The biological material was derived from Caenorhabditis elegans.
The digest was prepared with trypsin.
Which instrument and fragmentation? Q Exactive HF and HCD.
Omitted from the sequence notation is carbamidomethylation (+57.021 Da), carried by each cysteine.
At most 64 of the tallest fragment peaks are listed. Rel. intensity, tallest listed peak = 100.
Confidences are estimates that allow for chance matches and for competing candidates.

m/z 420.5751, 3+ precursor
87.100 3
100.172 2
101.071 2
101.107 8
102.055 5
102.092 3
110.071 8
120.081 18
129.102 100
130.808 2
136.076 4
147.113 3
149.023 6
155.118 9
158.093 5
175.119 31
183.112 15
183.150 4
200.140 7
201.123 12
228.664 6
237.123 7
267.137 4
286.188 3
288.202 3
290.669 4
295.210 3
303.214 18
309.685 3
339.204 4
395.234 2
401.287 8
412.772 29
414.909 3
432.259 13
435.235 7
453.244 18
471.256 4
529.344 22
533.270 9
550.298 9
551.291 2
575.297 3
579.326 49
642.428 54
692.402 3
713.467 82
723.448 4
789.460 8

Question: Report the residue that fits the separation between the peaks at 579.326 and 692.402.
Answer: Observed difference: 113.076. Matching residue: leucine or isoleucine (L/I). Residue mass: 113.084.

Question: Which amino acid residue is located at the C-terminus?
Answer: Arginine, symbol R.

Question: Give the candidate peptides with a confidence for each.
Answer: EVKNPLFEKR (confidence 99%)

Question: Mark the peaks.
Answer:
ion	m/z
y1	175.119
y2	303.214
y3	432.259
y4	579.326
y5	692.402
y6	789.460
y6^2+	395.234
b4	471.256
y1-17	158.093
y2-17	286.188
b3-18	339.204
b4-18	453.244
b5-18	550.298
a1	102.055
a2	201.123
immonium K	101.107
immonium F	120.081
Likely interfering peptide: KALQILR, charge 2, m/z 421.28; its peaks: b2 200.140, y2 288.202, y3 401.287, y4 529.344, y5 642.428, y6 713.467